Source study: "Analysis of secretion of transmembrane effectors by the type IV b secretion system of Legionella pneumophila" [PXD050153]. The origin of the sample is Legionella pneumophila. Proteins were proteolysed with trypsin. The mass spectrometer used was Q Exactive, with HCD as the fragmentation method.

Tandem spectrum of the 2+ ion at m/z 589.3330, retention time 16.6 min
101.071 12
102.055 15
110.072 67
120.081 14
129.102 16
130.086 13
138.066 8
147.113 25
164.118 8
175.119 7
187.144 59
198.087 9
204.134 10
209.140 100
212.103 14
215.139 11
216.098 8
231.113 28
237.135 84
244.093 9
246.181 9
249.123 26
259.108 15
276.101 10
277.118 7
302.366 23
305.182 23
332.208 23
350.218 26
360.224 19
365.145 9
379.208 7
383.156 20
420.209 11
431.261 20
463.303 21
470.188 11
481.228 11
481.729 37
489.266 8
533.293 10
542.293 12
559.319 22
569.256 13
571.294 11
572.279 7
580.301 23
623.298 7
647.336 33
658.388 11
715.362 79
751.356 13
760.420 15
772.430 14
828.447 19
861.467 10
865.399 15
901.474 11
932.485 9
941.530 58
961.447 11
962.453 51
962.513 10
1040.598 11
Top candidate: HVIIPEENVK [0.50]; else HVLIPEENVK [0.50]
Neutral mass: 1176.651 Da
Marked peaks (best match): {"102.055": "E immonium", "110.072": "H immonium", "129.102": "y1-18", "130.086": "y1-17", "147.113": "y1", "209.140": "a2", "216.098": "int EN-28", "237.135": "b2", "244.093": "int EN", "246.181": "y2", "332.208": "b3-18", "350.218": "b3", "360.224": "y3", "463.303": "b4", "470.188": "int PEEN", "489.266": "y4", "569.256": "int PEENV", "715.362": "y6", "828.447": "y7", "932.485": "b8", "941.530": "y8", "1040.598": "y9"}